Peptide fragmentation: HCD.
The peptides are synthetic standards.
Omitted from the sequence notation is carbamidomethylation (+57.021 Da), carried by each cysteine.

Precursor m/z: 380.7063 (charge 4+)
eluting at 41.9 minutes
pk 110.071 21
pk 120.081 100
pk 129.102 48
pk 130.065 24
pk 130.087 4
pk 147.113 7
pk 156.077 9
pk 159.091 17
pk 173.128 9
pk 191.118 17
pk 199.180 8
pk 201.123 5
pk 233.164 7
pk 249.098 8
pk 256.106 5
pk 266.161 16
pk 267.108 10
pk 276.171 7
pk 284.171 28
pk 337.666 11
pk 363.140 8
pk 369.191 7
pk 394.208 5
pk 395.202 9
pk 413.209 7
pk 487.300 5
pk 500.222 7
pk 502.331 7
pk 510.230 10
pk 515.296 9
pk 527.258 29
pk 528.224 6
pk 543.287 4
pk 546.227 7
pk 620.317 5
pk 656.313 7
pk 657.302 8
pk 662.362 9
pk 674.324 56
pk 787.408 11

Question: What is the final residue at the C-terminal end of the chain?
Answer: Lysine (K).

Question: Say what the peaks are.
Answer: imm. H at 110.071 | imm. F at 120.081 | y(1)-H2O at 129.102 | y(1)-NH3 at 130.087 | y(1) at 147.113 | imm. W at 159.091 | int. SL-CO at 173.128 | a(2) at 191.118 | int. SL at 201.123 | int. EH-H2O at 249.098 | y(2)-H2O at 266.161 | int. EH at 267.108 | int. FK at 276.171 | y(2) at 284.171 | y(5)++ at 337.666 | y(6)++ at 394.208 | y(3)-H2O at 395.202 | y(3) at 413.209 | y(4)-NH3 at 510.230 | int. KWSL at 515.296 | y(4) at 527.258 | b(5) at 620.317 | y(5)-H2O at 656.313 | y(5)-NH3 at 657.302 | y(5) at 674.324 | y(6) at 787.408

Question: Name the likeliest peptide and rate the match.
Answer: AFKWSLIFNEHK (very high)

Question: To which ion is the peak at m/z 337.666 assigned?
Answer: The peak at m/z 337.666 is the ion y(5)++, which here means the last 5 residues (FNEHK), charge 2+.

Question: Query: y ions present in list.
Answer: y1, y2, y3, y4, y5 and y6.

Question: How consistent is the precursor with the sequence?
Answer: Theoretical m/z 380.7069; mass error -1.5 ppm.